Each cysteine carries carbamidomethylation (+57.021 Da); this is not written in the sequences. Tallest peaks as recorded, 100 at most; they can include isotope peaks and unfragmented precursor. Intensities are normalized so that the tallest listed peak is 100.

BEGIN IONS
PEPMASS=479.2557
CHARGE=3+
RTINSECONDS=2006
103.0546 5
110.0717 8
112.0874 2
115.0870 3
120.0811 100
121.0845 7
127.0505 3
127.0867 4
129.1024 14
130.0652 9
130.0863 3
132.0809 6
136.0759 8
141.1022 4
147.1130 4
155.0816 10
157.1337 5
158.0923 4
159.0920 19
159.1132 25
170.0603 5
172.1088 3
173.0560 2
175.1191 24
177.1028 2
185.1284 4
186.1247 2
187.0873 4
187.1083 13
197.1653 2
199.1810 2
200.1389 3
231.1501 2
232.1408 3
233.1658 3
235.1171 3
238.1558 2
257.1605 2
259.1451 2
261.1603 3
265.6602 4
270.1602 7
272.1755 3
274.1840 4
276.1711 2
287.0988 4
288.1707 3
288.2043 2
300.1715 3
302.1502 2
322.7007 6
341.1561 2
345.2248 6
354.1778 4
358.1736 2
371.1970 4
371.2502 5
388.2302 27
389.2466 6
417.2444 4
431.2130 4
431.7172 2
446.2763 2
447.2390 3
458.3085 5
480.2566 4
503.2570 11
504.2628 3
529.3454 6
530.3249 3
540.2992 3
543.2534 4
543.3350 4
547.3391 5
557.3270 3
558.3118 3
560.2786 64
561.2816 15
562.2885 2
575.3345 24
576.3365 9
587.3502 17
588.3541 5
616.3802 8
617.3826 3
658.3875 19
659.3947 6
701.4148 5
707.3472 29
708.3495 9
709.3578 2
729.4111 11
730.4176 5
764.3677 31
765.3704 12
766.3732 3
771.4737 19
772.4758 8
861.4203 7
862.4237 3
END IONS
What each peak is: 175.1191 = y1 +R | 274.1840 = y2 +V | 388.2302 = y3 +N | 503.2570 = y4 +D | 560.2786 = y5 +G | 707.3472 = y6 +F | 354.1778 = y6++ | 764.3677 = y7 +G | 861.4203 = y8 +P | 431.2130 = y8++ | 276.1711 = b2 +KF | 575.3345 = b4 +LW | 288.1707 = b4++ | 729.4111 = b6 +PG | 158.0923 = y1-NH3 | 257.1605 = y2-NH3 | 543.2534 = y5-NH3 | 259.1451 = b2-NH3 | 186.1247 = b3-H2O++ | 557.3270 = b4-H2O | 558.3118 = b4-NH3 | 547.3391 = a4 | 701.4148 = a6 | 127.0867 = internal-PG-CO | 155.0816 = internal-PG | 173.0560 = internal-GD | 233.1658 = internal-FL-CO | 261.1603 = internal-FL | 272.1755 = internal-LW-CO | 287.0988 = internal-GDN | 300.1715 = internal-LW | 302.1502 = internal-PGF | 447.2390 = internal-FLW | 112.0874 = R-NH3 immonium | 120.0811 = F immonium | 159.0920 = W immonium | 121.0845 = F immonium iso1 | 431.7172 = y8++ iso1 | 504.2628 = y4 iso1 | 561.2816 = y5 iso1 | 562.2885 = y5 iso2 | 576.3365 = b4 iso1 | 708.3495 = y6 iso1 | 709.3578 = y6 iso2 | 730.4176 = b6 iso1 | 765.3704 = y7 iso1 | 766.3732 = y7 iso2 | 862.4237 = y8 iso1
Candidate: KFLWPGFGDNVR (99%)
PTMs: none
Mass error: +3.1 ppm
Cleavages seen: 9 of 11
Protein match: phosphoenolpyruvate carboxykinase (GTP) (M513_02015, A0A085MIT4)
Neutral mass: 1434.745 Da
Residues the ladder does not order: K1-F2, L3-W4

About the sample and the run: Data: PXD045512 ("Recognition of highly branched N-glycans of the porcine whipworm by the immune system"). This sample is of Trichuris suis origin. Proteolysis: trypsin. Instrument of acquisition: Q Exactive.